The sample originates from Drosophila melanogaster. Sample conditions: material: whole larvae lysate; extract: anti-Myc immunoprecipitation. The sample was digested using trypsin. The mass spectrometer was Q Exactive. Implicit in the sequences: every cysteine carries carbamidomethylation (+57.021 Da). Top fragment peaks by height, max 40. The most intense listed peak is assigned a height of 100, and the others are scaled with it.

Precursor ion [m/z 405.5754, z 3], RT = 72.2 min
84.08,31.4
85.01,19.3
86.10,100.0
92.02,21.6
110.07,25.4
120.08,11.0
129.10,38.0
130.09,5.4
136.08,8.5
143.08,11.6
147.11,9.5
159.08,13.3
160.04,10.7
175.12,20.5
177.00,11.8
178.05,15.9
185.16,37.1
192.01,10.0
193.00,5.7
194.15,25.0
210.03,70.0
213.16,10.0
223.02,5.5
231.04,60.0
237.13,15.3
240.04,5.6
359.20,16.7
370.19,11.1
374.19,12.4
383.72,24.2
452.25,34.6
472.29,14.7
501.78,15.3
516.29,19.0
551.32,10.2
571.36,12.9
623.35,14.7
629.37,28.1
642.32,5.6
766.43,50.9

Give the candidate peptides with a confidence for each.
LVVHHIQVNR - 0.99

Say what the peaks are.
86.10 (immonium L/I), 110.07 (immonium H), 175.12 (y1), 185.16 (a2), 213.16 (b2), 237.13 (internal VH), 374.19 (internal VHH), 383.72 (y6 2+), 452.25 (y7 2+), 501.78 (y8 2+), 516.29 (y4), 551.32 (y9 2+), 629.37 (y5), 766.43 (y6)

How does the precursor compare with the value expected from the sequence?
Calculation gives m/z 405.5754, hence an error of 0.0 ppm.

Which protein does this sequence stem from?
Large ribosomal subunit protein uL22 (RpL17, Q9W3W8), residues 112 to 121.

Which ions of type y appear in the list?
y1, y4, y5, y6, y7, y8 and y9.

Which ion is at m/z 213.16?
The peak at m/z 213.16 belongs to b2, i.e. the first 2 residues (LV), charge 1+.